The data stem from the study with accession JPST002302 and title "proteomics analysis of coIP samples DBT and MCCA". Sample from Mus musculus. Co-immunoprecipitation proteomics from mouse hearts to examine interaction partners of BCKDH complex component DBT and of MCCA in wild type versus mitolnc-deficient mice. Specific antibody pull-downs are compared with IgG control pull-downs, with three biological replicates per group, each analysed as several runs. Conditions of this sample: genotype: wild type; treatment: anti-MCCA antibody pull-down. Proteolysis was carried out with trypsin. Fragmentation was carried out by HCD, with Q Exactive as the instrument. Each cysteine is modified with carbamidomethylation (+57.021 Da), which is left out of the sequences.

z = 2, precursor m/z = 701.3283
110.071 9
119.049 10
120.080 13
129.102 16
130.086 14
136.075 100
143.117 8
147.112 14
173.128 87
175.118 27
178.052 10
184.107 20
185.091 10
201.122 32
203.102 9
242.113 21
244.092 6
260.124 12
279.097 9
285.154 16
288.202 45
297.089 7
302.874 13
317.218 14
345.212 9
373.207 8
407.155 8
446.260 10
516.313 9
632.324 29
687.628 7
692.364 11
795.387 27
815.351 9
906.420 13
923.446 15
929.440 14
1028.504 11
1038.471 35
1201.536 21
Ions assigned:
mz,ion
147.112,y1
317.218,y3
446.260,y4
632.324,y6
795.387,y7
923.446,y8
1038.471,y9
1201.536,y10
201.122,b2
129.102,y1-H2O
130.086,y1-NH3
906.420,y8-NH3
173.128,a2
244.092,int(DQ)
279.097,int(YD)
407.155,int(YDQ)
136.075,imm. Y
Top candidate: SLYDQYGEEGLK - near certain, 99%
Formula: C62H92N14O23 | Error: -2.8 ppm | Share of listed intensity explained: 59% | Cleavages seen: 8 of 11 | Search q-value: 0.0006 | From protein: DnaJ homolog subfamily B member 5 (Dnajb5, O89114) | Taxon: Mus musculus | Observed mass: 1400.642 Da | Order taken from the database: S1-L2, G7-E8, G10-L11